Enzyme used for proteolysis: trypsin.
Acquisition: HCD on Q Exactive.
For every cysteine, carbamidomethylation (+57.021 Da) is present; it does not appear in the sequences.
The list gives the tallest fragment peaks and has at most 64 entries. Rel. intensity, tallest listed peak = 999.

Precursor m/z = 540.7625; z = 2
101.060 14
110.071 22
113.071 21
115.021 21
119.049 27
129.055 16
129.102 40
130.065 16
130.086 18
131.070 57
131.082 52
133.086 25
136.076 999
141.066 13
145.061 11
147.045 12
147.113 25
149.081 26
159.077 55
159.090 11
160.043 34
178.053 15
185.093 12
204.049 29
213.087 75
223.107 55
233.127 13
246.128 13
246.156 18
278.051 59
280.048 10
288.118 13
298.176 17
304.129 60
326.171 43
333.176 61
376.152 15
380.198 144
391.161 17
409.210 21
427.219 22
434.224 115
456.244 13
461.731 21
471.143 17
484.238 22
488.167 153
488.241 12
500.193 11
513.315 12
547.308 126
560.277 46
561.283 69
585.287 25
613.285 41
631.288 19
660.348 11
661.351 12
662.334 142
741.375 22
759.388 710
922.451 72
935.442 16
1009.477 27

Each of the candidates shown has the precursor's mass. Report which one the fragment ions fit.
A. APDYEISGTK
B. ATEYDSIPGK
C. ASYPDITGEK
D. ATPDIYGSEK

Answer: C (ASYPDITGEK).

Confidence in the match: secure
Ions assigned: {"129.102": "y1-H2O+", "130.086": "y1-NH3+", "131.082": "a2+", "136.076": "imm Y", "141.066": "b2-H2O+", "147.113": "y1+", "159.077": "b2+", "185.093": "internal PD-CO", "213.087": "internal PD", "288.118": "internal TGE", "304.129": "b3-H2O+", "326.171": "internal PDI", "333.176": "y3+", "376.152": "internal YPD", "380.198": "y7++", "427.219": "internal PDIT", "434.224": "y4+", "461.731": "y8++", "484.238": "internal PDITG", "547.308": "y5+", "613.285": "internal PDITGE", "662.334": "y6+", "741.375": "y7-H2O+", "759.388": "y7+", "922.451": "y8+", "1009.477": "y9+"}